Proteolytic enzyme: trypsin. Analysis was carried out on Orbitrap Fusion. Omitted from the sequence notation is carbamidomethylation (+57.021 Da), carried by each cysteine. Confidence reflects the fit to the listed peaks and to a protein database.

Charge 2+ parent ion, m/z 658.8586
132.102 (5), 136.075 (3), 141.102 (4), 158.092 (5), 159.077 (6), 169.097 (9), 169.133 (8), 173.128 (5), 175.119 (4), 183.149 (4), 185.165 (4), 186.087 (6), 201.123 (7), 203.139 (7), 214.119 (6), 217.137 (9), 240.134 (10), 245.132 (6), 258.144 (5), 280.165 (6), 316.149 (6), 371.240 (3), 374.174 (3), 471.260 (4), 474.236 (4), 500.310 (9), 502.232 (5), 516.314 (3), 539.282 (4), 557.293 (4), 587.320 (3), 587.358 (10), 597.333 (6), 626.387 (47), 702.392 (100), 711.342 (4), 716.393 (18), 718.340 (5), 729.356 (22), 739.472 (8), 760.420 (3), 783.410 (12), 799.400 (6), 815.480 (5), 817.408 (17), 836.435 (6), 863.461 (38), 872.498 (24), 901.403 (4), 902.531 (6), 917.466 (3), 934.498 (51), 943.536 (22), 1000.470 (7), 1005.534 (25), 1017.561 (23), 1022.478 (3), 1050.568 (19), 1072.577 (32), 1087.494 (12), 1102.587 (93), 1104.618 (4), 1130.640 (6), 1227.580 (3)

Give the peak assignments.
702.392 (y6+) | 1072.577 (y10+) | 872.498 (y8+) | 943.536 (y9+) | 783.410 (b8+) | 217.137 (a2+) | 245.132 (b2+) | 158.092 (y1-NH3+) | 815.480 (y7+) | 502.232 (b5+) | 175.119 (y1+) | 474.236 (a5+) | 374.174 (b3+) | 371.240 (y3+) | 136.075 (imm(Y))

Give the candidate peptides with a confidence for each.
LMEAGIPAYPVR
Chance of being right: 0.99

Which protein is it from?
Lysine--tRNA ligase (lysS, A0A2I1I1U7), residues 30 to 41; number of other genes with the same peptide: 1.

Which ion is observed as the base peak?
For m/z 702.392, the assignment is y6+: the last 6 residues (PAYPVR), charge 1+.

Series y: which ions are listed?
y1, y3, y6, y7, y8, y9 and y10.